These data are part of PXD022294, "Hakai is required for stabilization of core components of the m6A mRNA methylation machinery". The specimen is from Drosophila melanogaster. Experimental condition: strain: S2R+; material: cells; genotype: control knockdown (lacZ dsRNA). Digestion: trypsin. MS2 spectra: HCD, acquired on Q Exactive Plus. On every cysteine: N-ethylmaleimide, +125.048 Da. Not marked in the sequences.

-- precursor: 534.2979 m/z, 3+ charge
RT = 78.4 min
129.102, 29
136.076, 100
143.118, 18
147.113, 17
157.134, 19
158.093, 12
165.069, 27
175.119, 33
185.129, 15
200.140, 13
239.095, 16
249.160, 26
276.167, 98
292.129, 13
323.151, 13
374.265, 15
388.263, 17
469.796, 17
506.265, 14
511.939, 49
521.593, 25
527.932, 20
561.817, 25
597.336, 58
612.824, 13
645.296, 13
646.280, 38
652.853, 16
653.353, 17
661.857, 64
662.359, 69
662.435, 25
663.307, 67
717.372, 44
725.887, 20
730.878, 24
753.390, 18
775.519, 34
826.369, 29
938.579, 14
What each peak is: y1 +R (175.119); y2 +T (276.167); y6 (663.307); y7 +Y (826.369); b6 (662.435); b7 +L (775.519); b7 2+ (388.263); b8 +Y (938.579); b8 2+ (469.796); y1-NH3 (158.093); y6-H2O (645.296); y6-NH3 (646.280); y6-H2O 2+ (323.151); b11-NH3 2+ (597.336); int AL-CO (157.134); int AL (185.129); int YQ (292.129); immonium Y (136.076)
Peptide: IKHLVALYQGSDTR
How sure: probable
Elemental formula: C71H117N21O21 | Calculated mass: 1599.8733 Da | Share of listed intensity explained: 51% | Cleavages seen: 5 of 13 | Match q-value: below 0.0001